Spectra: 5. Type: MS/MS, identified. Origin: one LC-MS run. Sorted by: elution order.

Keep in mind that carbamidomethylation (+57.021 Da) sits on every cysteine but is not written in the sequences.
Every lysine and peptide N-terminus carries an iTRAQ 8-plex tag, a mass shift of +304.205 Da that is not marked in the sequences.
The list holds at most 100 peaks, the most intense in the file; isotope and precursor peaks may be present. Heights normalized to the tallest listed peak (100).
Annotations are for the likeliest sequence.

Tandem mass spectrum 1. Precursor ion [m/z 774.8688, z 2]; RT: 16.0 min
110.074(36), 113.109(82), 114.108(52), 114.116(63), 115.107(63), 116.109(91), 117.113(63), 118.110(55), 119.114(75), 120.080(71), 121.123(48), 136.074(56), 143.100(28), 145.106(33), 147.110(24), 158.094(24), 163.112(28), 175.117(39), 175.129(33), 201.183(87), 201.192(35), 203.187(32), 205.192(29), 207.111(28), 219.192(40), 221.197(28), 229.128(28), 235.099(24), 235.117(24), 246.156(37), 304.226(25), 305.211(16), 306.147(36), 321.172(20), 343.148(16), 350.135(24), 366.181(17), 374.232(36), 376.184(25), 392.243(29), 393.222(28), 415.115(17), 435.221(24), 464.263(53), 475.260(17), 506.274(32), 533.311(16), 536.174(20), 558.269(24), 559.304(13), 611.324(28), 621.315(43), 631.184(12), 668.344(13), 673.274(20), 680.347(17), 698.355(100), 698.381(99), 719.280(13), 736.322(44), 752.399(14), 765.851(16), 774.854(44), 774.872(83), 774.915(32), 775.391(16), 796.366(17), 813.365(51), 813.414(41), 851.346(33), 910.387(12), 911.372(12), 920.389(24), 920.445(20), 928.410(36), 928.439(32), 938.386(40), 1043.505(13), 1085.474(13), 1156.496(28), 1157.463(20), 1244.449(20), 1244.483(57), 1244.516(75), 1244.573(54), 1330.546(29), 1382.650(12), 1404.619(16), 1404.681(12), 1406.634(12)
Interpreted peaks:
113.109  reporter ion
114.108  reporter ion
114.116  reporter ion
115.107  reporter ion
116.109  reporter ion
117.113  reporter ion
118.110  reporter ion
119.114  reporter ion
121.123  reporter ion
158.094  y1-NH3
175.117  y1
229.128  y2-NH3
246.156  y2
305.211  intact tag
366.181  internal FAF
392.243  b1
393.222  y3
464.263  y4
611.324  y5
621.315  b3
680.347  y6-H2O
698.355  y6
736.322  b4
765.851  precursor-H2O^2
796.366  y7-NH3
851.346  b5
910.387  y8-H2O
911.372  y8-NH3
920.389  b6-H2O
928.410  y8
938.386  b6
1085.474  b7
1156.496  b8
1157.463  y10
Leading candidate: SNDDDSFAFAR (confidence 0.99)
Calculated monoisotopic mass: 1547.7159 Da; Bonds covered: 9 of 10; Protein: Cystathionine beta-synthase (Cbs, P32232); Location: 323-333

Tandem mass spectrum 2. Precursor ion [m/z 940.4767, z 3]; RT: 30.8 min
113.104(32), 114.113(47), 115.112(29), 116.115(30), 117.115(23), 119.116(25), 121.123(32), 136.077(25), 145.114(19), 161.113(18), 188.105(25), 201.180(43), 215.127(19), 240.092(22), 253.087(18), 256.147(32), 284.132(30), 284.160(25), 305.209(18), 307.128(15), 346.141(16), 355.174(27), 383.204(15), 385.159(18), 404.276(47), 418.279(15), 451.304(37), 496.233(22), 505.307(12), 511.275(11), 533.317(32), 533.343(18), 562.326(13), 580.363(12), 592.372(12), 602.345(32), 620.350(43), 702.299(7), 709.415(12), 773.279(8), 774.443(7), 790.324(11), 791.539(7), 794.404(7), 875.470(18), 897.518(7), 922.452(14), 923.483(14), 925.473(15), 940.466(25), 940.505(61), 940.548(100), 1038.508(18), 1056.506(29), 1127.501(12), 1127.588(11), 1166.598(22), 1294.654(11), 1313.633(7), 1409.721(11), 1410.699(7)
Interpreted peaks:
113.104  reporter ion
114.113  reporter ion
115.112  reporter ion
116.115  reporter ion
117.115  reporter ion
119.116  reporter ion
121.123  reporter ion
136.077  Y immonium
305.209  intact tag
355.174  internal PWA
404.276  b1
533.317  b2
580.363  y2
592.372  a3
602.345  b3-H2O
620.350  b3
709.415  y3
774.443  b5
875.470  b6
925.473  y5
1038.508  y6-H2O
1056.506  y6
1166.598  b8
1294.654  b9
1313.633  y8
1410.699  y9
Leading candidate: VESPGTYQQDPWAMTDEEK (confidence 0.99)
Calculated monoisotopic mass: 2818.3581 Da; Bonds covered: 13 of 18; Protein: AH receptor-interacting protein (Aip, Q5FWY5); Location: 157-175

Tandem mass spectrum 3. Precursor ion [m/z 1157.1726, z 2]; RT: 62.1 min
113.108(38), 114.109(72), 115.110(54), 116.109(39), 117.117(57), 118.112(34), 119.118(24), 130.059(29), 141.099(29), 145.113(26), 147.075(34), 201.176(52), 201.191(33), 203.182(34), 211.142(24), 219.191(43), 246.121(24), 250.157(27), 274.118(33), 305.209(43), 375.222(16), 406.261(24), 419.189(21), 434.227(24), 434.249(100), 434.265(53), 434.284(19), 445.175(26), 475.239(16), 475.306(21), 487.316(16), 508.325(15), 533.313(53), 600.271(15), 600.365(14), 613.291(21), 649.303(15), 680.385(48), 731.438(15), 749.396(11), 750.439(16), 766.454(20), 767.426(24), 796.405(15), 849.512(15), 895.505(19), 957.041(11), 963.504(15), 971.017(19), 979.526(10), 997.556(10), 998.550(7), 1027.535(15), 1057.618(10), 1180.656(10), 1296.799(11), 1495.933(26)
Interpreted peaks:
113.108  reporter ion
114.109  reporter ion
115.110  reporter ion
116.109  reporter ion
117.117  reporter ion
118.112  reporter ion
119.118  reporter ion
147.075  y1
305.209  intact tag
406.261  a1
434.249  b1
533.313  b2
613.291  internal PISWE
680.385  b3
749.396  b4-H2O
767.426  b4
971.017  b11^2
1296.799  b6
Leading candidate: EVFSKPISWEELLQ (confidence 0.99)
Calculated monoisotopic mass: 2312.2878 Da; Bonds covered: 7 of 13

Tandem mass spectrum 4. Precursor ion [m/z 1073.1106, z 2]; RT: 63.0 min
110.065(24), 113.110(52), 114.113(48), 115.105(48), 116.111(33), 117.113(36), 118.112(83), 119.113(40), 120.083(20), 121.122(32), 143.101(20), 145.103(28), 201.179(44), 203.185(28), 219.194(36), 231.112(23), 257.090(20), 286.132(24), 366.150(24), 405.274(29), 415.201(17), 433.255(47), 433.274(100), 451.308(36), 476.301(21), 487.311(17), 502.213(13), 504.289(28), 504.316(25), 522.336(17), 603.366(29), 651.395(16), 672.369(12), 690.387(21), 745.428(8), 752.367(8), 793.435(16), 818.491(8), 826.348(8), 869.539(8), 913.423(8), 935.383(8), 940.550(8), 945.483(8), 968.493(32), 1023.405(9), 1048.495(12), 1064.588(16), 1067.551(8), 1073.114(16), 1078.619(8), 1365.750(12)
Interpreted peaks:
113.110  reporter ion
114.113  reporter ion
115.105  reporter ion
116.111  reporter ion
117.113  reporter ion
118.112  reporter ion
119.113  reporter ion
121.122  reporter ion
366.150  internal SMF
405.274  a1
433.274  b1
504.316  b2
603.366  b3
651.395  y3
1064.588  precursor-NH3^2
1078.619  y7
1365.750  b10
Leading candidate: QAVSMFVQAVEEAK (confidence 0.90)
Calculated monoisotopic mass: 2144.1761 Da; Bonds covered: 6 of 13; Protein: Alpha-aminoadipic semialdehyde dehydrogenase (Aldh7a1, Q64057); Location: 376-389

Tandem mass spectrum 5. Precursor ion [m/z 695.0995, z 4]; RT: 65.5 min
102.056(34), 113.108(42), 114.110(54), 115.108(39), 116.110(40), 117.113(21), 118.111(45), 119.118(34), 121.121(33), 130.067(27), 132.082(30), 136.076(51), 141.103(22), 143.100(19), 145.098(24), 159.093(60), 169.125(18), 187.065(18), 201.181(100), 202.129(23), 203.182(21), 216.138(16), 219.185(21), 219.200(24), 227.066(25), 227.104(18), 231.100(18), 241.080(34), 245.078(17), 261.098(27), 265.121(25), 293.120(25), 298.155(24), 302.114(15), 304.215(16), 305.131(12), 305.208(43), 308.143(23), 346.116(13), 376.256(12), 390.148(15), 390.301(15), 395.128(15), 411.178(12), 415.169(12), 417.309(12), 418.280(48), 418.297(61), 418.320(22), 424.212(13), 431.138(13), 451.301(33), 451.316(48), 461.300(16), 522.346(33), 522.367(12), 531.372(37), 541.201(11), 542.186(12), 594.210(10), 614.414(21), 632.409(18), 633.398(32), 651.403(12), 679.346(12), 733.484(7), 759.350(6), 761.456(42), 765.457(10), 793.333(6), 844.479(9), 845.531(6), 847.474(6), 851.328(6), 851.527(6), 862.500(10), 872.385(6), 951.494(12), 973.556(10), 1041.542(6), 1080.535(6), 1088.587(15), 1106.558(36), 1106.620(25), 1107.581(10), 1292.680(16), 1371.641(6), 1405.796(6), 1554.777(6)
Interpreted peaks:
113.108  reporter ion
114.110  reporter ion
115.108  reporter ion
116.110  reporter ion
117.113  reporter ion
118.111  reporter ion
119.118  reporter ion
121.121  reporter ion
136.076  Y immonium
159.093  W immonium
305.208  intact tag
390.301  a1
418.297  b1
431.138  internal EGED
451.316  y1
522.346  y2
531.372  b2
614.414  b3-H2O
632.409  b3
633.398  y3-NH3
761.456  b4
862.500  b5
951.494  y6
973.556  b6-H2O
1080.535  y7
1088.587  b7-H2O
1106.558  b7
1292.680  b8
Leading candidate: LLTETEDWLYEEGEDQAK (confidence 0.90)
Calculated monoisotopic mass: 2776.3904 Da; Bonds covered: 11 of 17; Protein: Heat shock protein 105 kDa (Hsph1, Q66HA8); Location: 669-686

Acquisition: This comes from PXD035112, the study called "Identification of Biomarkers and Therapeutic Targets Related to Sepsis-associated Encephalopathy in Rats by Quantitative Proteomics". Taxonomy: Rattus norvegicus. Whole brains (3 pooled per tube) lysed in SDS buffer, reduced, alkylated, trypsin digested, iTRAQ 8-plex labelled, high-pH reversed-phase fractionated into 12 fractions, nano-LC C18 with data-dependent acquisition on a TripleTOF 5600. Sample conditions: strain: Sprague-Dawley; material: whole brain tissue; time: 24 h after surgery; mixed groups: cecal ligation and puncture sepsis and sham surgery. The protease here was trypsin. Data acquired on TripleTOF 5600.